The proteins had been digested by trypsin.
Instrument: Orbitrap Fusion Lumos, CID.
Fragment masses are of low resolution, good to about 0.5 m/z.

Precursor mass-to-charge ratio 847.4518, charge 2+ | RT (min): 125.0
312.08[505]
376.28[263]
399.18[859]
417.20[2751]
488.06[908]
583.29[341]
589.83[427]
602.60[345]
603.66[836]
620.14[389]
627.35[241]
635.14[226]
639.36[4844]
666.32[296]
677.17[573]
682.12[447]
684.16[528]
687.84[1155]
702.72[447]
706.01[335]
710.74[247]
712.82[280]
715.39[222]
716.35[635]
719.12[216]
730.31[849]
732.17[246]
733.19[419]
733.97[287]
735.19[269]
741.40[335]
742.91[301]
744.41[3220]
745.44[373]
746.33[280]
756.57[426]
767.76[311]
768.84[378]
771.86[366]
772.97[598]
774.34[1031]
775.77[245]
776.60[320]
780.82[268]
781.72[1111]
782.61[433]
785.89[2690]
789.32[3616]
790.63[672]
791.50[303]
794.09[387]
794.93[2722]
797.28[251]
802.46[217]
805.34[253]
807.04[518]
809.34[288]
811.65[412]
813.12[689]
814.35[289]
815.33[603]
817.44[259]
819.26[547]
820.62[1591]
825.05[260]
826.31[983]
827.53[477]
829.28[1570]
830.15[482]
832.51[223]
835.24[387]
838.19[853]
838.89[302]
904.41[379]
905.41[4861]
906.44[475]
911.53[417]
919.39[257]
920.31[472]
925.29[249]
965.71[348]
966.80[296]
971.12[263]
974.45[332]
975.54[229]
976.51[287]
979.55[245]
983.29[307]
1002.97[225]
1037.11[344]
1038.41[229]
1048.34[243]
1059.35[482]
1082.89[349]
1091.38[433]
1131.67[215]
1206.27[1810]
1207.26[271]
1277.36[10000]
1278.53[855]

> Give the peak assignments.
mz,ion
399.18,y4-18
417.20,y4
488.06,y5
603.66,b8(2+)
627.35,b3
639.36,b9(2+)
687.84,b10(2+)
744.41,b11(2+)
774.34,b4
789.32,y8
794.93,b12(2+)
838.19,parent-18(2+)
905.41,b5
906.44,b5 iso1
920.31,y9
1059.35,b7
1277.36,b9
1278.53,b9 iso1

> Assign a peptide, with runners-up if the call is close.
[TMT6plex]-LHFFMPGFAPLTS 0.99

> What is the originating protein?
Tubulin beta-4A chain (Tubb4a, Q9D6F9), residues 263 to 275; number of other genes with the same peptide: 4.

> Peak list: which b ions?
b3, b4, b5, b7, b8, b9, b10, b11 and b12.